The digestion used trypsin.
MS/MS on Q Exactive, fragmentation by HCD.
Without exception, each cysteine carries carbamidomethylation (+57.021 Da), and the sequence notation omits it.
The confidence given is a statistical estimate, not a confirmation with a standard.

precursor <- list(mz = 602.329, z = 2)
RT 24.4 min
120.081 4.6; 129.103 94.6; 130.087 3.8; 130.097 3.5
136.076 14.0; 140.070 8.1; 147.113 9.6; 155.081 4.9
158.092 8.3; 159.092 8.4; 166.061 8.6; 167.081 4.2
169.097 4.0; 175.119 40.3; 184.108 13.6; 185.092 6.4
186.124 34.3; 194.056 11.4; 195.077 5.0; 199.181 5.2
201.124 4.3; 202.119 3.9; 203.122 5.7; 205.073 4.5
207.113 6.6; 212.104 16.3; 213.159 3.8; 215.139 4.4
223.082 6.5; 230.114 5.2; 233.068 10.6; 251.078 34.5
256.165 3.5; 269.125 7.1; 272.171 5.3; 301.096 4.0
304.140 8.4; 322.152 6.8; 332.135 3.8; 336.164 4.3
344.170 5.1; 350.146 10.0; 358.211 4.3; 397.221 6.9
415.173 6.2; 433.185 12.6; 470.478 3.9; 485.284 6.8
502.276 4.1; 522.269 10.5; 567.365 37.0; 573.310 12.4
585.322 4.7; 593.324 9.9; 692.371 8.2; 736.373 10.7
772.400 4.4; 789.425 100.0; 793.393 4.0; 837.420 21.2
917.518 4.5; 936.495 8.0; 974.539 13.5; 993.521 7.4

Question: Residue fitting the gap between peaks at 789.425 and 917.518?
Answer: Gap of 128.093 observed, consistent with residue mass 128.095 for lysine (K).

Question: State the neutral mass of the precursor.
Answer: M = (m/z − 1.00728) × 2 = 1202.643 Da.

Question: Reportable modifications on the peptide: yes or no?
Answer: No, none to report.

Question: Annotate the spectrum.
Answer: Imm-F = 120.08, y1-NH3 = 158.09, y1 = 175.12, a2 = 202.12, b2-H2O = 212.10, b2 = 230.11, b3-H2O = 269.13, b4-H2O = 397.22, y4 = 522.27, p-H2O²⁺ = 593.32, y6 = 692.37, y7-NH3 = 772.40, y7 = 789.43, y8 = 917.52, y9 = 974.54

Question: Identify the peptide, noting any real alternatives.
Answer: QTGKPGIFAER, 99%

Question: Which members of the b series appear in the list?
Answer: b2.

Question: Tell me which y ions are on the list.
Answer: y1, y4, y6, y7, y8 and y9.

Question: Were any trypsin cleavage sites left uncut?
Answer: The peptide contains none.

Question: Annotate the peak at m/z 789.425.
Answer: The signal at m/z 789.425 corresponds to y7, namely the last 7 residues (PGIFAER), charge 1+.